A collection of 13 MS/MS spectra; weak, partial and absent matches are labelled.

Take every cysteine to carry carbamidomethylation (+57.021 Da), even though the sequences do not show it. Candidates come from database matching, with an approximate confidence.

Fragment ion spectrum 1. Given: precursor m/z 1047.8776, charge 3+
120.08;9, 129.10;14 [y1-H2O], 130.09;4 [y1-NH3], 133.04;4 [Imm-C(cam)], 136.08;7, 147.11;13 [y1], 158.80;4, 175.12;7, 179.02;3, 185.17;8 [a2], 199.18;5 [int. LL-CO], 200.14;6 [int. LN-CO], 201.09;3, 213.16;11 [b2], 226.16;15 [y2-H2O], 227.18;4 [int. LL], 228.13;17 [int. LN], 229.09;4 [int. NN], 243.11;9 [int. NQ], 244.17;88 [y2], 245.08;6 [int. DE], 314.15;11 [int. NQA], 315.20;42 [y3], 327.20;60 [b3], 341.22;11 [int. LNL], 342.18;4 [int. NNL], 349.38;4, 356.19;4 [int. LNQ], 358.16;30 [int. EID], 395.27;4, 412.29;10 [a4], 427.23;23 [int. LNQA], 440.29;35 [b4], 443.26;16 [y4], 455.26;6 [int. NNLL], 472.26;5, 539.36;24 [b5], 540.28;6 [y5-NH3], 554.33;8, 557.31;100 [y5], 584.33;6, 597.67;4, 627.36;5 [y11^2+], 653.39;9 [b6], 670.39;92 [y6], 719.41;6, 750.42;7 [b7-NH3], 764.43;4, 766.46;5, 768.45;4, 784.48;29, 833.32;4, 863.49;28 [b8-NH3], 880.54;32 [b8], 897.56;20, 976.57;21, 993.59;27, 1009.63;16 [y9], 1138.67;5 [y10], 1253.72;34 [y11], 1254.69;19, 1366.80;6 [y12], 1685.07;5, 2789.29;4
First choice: VLNLVNNLLSGDCM(ox)SEIDELILLNQAPK
Match confidence: near certain, 99%

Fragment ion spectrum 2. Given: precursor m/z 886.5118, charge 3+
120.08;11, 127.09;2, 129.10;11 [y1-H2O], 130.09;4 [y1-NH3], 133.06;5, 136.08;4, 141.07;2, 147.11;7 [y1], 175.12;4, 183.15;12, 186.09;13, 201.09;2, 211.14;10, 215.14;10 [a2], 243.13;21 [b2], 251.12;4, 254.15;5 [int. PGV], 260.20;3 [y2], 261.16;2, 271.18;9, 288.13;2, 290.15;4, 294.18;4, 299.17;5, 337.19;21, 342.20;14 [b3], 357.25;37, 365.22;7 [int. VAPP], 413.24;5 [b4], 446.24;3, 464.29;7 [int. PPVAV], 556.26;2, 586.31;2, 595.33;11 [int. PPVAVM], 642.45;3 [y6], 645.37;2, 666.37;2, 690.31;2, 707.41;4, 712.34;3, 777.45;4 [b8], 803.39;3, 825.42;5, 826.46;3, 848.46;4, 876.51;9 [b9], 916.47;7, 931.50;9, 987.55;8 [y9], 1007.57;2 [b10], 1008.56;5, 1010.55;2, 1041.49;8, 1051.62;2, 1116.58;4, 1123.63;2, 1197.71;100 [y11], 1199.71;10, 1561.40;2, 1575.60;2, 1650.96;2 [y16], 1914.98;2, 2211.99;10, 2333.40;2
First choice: LEVAPPVAVMPGVTVPISEEGVLLLK
Match confidence: very likely, 90%

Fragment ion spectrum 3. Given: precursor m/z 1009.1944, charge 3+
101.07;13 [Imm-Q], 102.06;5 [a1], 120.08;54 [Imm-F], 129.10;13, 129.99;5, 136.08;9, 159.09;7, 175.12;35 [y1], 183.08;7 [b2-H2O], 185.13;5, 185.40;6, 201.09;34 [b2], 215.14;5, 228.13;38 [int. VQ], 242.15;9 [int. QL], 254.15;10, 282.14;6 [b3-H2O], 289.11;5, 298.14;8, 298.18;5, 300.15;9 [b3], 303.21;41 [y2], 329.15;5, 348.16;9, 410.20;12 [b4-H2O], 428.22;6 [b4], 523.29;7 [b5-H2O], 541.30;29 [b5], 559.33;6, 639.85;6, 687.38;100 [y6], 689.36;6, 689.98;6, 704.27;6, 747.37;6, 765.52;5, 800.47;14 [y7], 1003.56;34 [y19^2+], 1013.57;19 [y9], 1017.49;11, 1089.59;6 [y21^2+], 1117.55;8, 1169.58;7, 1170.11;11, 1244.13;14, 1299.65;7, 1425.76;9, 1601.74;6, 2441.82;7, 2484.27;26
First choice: EAVQLFCGDPALEGIDALLNVLPATDKR
Match confidence: very likely, 90%

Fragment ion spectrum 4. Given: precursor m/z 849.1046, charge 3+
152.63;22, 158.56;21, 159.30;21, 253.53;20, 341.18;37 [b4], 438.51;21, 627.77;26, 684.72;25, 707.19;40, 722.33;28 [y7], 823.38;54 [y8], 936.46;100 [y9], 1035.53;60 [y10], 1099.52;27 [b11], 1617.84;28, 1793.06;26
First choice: GSPVVSETINDVLAQVLTNTDGSTK
Match confidence: very likely, 90%

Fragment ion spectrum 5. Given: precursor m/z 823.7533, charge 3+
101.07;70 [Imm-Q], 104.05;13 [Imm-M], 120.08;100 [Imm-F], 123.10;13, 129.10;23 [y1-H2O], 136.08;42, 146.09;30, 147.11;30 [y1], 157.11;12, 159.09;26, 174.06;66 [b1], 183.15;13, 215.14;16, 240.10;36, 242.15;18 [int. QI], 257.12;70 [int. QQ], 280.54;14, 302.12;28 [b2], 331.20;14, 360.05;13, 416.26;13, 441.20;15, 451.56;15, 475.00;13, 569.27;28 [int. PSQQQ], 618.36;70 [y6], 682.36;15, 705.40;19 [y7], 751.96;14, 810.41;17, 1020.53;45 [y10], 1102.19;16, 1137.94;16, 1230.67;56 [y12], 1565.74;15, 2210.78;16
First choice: (ac)-MQQPSQQQIQPIDSLSPFLGGK
Match confidence: very likely, 90%

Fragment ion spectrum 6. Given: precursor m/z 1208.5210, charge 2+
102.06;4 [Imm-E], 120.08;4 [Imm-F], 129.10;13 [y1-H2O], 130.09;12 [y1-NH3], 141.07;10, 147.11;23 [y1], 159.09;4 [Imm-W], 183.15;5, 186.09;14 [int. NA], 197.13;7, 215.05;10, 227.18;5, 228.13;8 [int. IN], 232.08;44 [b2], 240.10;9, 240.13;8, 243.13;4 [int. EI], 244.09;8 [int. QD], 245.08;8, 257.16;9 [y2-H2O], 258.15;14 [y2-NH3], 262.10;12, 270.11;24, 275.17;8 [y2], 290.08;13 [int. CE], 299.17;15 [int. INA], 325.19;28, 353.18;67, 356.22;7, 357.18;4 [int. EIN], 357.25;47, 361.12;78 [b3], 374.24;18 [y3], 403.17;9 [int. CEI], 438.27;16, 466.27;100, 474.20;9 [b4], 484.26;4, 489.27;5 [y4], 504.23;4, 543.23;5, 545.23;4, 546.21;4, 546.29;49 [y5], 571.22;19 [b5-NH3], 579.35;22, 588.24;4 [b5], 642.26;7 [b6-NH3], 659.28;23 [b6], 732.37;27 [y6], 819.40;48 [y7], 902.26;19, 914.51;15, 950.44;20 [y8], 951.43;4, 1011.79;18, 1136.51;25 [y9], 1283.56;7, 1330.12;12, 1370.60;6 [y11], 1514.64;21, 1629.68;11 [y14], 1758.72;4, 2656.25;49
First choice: ACEINAQDGSSFWMSWGDVQK
Match confidence: near certain, 99%

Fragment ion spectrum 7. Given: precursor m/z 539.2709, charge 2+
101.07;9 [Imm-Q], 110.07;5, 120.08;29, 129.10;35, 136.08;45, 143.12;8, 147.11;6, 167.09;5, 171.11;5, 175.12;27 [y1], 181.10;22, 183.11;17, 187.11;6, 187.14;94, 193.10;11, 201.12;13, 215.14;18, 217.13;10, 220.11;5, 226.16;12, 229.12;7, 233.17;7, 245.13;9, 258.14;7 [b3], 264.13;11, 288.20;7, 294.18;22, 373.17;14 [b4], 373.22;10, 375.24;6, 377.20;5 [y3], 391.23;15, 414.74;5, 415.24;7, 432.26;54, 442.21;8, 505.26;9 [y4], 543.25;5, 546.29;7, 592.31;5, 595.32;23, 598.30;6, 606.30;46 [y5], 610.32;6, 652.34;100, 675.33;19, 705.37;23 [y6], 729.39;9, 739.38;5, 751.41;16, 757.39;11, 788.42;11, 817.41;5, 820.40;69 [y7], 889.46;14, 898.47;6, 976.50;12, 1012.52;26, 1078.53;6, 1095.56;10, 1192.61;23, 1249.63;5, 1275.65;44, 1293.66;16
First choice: SGIDVTQMAR
Match confidence: near certain, 99%

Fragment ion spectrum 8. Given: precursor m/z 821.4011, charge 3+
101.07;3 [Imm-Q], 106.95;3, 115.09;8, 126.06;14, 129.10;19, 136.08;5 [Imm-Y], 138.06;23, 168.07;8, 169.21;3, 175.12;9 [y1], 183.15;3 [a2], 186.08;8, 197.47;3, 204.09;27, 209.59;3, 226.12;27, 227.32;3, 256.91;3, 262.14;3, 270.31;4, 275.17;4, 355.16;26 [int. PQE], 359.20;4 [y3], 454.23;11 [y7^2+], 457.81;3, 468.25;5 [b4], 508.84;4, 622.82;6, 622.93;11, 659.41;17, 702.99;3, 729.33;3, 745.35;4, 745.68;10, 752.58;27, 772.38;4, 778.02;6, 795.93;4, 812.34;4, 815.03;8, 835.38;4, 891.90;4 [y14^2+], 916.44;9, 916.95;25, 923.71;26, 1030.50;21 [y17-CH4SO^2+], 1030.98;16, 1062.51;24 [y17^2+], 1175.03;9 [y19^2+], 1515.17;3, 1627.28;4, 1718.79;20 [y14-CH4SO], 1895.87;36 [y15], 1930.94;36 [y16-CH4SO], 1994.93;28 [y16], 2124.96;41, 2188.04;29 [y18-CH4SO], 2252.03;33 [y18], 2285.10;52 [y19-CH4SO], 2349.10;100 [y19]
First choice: IPQEVLNEM(ox)YHQGQTYRPSR
Match confidence: very likely, 90%

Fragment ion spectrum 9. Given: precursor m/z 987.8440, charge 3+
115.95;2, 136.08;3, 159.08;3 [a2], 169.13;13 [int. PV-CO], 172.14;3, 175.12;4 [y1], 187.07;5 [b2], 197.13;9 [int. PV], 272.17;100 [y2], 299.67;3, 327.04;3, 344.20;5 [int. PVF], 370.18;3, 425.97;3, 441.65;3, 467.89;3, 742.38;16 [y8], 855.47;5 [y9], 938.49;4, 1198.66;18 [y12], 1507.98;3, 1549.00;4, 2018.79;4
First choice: DAEGNLM(ox)PLTSHTLAPVPVFIGGAGLDPR
Match confidence: toss-up, 60%

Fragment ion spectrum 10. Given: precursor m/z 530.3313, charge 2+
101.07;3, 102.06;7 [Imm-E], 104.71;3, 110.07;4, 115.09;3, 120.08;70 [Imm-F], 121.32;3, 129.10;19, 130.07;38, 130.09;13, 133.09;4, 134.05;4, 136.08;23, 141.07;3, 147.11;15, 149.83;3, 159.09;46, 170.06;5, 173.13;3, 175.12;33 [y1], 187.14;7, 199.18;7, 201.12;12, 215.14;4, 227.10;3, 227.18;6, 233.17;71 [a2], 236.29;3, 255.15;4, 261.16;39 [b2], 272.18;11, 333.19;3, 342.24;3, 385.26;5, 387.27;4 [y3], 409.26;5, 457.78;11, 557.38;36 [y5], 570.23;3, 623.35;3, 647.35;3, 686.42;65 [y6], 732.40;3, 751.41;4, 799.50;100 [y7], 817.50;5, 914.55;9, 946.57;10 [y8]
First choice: LFLEGLVIR
Match confidence: near certain, 99%

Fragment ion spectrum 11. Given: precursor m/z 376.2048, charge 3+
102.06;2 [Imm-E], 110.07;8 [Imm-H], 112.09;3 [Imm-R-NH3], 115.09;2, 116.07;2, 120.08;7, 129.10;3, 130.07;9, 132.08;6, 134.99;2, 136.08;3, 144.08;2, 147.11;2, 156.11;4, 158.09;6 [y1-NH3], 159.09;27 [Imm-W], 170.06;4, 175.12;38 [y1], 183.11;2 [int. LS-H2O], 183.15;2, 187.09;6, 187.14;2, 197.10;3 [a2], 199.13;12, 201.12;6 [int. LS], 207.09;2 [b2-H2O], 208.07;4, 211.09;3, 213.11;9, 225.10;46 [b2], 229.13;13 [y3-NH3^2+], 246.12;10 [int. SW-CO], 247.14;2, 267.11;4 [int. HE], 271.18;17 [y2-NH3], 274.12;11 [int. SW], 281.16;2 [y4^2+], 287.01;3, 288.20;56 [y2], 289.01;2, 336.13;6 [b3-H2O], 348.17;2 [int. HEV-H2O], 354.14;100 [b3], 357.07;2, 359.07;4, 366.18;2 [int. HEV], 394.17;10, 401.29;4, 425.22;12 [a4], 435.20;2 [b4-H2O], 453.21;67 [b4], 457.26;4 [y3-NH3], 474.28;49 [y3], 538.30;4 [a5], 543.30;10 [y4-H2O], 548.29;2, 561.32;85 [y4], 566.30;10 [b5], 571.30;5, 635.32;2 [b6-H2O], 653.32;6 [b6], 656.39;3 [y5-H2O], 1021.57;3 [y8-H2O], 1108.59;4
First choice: SHEVLSWLR
Match confidence: near certain, 99%

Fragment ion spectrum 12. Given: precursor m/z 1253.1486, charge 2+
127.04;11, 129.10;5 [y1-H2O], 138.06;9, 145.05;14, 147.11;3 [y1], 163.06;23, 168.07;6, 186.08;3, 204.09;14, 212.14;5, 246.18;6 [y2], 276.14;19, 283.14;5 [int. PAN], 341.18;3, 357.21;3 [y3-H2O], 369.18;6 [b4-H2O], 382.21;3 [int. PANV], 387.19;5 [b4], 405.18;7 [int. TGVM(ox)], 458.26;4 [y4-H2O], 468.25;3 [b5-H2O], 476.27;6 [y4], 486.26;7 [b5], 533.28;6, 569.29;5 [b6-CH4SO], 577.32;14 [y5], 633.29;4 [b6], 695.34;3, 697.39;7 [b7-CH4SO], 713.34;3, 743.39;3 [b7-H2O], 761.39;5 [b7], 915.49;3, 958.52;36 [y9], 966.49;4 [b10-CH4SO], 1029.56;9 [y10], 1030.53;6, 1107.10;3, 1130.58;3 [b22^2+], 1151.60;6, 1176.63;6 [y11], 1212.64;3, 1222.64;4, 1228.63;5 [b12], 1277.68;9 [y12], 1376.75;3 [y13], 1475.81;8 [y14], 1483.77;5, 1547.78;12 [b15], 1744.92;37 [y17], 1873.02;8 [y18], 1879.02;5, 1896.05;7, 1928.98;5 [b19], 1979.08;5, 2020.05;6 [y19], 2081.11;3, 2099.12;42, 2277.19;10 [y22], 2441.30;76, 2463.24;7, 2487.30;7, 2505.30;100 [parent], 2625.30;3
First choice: VETGVM(ox)KPGDVVTFAPANVTTEVK
Match confidence: near certain, 99%

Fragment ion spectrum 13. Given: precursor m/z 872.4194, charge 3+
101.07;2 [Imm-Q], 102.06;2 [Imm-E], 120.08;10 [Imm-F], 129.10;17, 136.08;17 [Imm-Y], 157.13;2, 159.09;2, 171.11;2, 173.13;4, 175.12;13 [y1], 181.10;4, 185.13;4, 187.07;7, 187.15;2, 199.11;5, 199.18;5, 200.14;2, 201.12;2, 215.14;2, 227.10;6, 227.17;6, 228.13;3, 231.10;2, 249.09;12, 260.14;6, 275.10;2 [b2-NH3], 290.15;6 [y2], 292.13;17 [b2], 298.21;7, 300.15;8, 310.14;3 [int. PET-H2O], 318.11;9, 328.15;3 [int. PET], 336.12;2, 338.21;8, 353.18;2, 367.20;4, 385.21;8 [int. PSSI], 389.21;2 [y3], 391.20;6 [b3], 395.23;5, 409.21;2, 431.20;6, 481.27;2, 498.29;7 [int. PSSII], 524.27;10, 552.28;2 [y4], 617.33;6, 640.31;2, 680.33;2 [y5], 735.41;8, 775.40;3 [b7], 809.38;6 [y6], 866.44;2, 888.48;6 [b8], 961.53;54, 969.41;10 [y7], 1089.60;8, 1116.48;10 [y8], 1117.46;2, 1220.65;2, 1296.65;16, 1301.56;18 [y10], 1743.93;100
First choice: YQVPSSIIPETVGQFCEQYVDR
Match confidence: near certain, 99%

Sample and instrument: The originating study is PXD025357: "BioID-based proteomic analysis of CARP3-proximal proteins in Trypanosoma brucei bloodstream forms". Taxon: Trypanosoma brucei. The study asks which proteins lie close to the flagellar tip protein CARP3, which is needed for social motility and tsetse fly salivary gland colonization in Trypanosoma brucei. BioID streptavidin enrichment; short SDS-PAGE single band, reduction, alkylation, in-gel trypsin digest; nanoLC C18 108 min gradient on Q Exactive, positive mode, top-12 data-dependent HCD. Proteolysis was carried out with trypsin. The instrument used was Q Exactive. Fragment peaks have been charge-reduced to 1+ wherever their charge could be determined.